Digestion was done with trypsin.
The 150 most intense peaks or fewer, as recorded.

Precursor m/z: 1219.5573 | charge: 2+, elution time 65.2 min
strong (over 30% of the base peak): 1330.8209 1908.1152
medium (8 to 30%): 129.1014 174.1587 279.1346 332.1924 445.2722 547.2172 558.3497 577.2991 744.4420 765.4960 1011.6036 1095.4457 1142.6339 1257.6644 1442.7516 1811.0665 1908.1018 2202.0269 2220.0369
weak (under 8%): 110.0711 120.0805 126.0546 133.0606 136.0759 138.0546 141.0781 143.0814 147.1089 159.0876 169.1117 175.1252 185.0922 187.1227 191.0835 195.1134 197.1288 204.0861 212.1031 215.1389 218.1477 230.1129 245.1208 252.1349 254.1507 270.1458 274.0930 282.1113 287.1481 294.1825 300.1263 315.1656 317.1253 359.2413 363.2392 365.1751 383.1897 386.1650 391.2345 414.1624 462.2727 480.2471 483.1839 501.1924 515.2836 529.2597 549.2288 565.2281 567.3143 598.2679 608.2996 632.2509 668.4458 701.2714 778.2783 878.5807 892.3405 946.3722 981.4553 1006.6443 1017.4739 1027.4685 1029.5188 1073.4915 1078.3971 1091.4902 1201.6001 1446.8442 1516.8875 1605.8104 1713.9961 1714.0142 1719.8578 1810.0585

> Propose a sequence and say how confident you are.
SMPSDNSGGYNADMPAVWLLNAK (99%)

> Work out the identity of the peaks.
218.1477 = y2; 332.1924 = y3; 445.2722 = y4; 558.3497 = y5; 744.4420 = y6; 1011.6036 = y9; 1142.6339 = y10; 1257.6644 = y11; 1442.7516 = y13; 1605.8104 = y14; 1719.8578 = y16; 2220.0369 = y21; 129.1014 = y1-H2O; 315.1656 = y3-NH3; 2202.0269 = y21-H2O; 191.0835 = a2; 414.1624 = internal PSDN; 501.1924 = internal PSDNS; 136.0759 = immonium Y